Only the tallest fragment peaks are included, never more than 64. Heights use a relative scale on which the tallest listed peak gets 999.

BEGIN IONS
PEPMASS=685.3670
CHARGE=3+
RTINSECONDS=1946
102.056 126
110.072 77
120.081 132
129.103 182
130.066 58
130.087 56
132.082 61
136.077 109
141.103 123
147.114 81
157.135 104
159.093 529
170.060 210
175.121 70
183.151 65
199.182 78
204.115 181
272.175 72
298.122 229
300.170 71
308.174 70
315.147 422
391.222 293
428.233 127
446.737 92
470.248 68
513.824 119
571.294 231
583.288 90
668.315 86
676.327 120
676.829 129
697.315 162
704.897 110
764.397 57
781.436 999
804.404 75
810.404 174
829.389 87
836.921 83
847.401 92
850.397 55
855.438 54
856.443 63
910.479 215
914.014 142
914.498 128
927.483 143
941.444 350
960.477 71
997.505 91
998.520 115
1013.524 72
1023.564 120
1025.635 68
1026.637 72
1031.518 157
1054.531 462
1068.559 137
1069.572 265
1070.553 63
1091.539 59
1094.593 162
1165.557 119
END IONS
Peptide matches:
1. VGTGQFADALALEPITGHTR - 90%
Molecular formula: C90H144N26O29; Theoretical neutral mass: 2053.0593 Da; Mass error: +9.7 ppm; Explained intensity: 35%; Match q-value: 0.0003; Observed mass: 2053.079 Da; Stretches of unproven order: V1-A9, P14-I15, G17-T19
Fragment matches: 102.056 E immonium | 110.072 H immonium | 120.081 F immonium | 129.103 a(2) | 175.121 y(1) | 391.222 y(7)(2+) | 446.737 y(8)-H2O(2+) | 470.248 y(4) | 571.294 y(5) | 764.397 y(7)-NH3 | 781.436 y(7) | 829.389 b(9)-H2O | 847.401 b(9) | 910.479 y(8) | 960.477 b(10) | 1013.524 b(11)-H2O | 1023.564 y(9) | 1031.518 b(11) | 1094.593 y(10)
Probably co-isolated: WQIMINGESYK/2 at m/z 684.84, with 147.114 y(1) | 315.147 b(2) | 428.233 b(3) | 697.315 y(6) | 810.404 y(7) | 941.444 y(8) | 1054.531 y(9)

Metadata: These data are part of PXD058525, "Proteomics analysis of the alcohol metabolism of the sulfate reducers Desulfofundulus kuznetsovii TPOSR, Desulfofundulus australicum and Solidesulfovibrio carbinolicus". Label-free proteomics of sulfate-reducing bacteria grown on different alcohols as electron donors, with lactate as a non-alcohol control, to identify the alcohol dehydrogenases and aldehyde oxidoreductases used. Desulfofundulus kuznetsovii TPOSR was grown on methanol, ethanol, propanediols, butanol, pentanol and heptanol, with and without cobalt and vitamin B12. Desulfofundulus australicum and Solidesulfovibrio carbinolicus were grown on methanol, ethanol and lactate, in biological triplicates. Sample details: material: cells; genotype: wild type; treatment: electron donor: methanol; dose: 20 mM; medium: sulfate basal medium with cobalt and vitamin B12; time: mid-exponential phase. The protease here was trypsin. Precursors were fragmented using HCD; instrument: Orbitrap Exploris 480.